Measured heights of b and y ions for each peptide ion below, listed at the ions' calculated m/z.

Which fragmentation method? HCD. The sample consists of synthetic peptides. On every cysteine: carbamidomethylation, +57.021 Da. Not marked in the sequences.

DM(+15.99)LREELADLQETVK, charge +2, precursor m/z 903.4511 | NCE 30
147.113	62	y1
246.181	50	y2
347.229	62	y3
476.271	38	y4
545.248	38	b9++
601.790	12	b10++
604.330	12	y5
665.819	12	b11++
717.414	62	y6
730.340	25	b12++
790.340	25	b6
832.441	12	y7
845.938	62	y14++
974.461	38	b8
1089.488	100	b9
1202.572	38	b10
1330.631	12	b11
1459.673	12	b12

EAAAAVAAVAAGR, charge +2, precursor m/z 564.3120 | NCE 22
175.119	2	y1
201.087	10	b2
232.140	7	y2
272.124	16	b3
303.178	13	y3
343.161	16	b4
374.215	23	y4
414.198	26	b5
464.272	3	y11++
473.283	22	y5
513.267	25	b6
544.320	42	y6
584.304	15	b7
615.357	100	y7
655.341	10	b8
714.426	62	y8
754.409	8	b9
785.463	43	y9
825.446	5	b10
856.500	18	y10
896.484	2	b11
927.537	12	y11

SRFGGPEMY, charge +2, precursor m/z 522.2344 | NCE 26
182.081	62	y1
244.140	3	b2
301.656	5	b6++
313.122	30	y2
366.177	16	b7++
391.209	1	b3
431.697	17	b8++
448.230	2	b4
505.252	9	b5
539.217	2	y4
602.305	1	b6
731.347	100	b7
800.328	2	y7
862.388	63	b8

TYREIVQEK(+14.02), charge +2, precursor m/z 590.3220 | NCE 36
161.128	100	y1
265.118	14	b2
290.171	46	y2
418.230	30	y3
421.219	18	b3
458.267	12	y7++
517.298	26	y4
539.798	8	y8++
550.262	19	b4
630.382	20	y5
663.346	37	b5
759.425	31	y6
762.414	63	b6
890.473	45	b7
1019.516	56	b8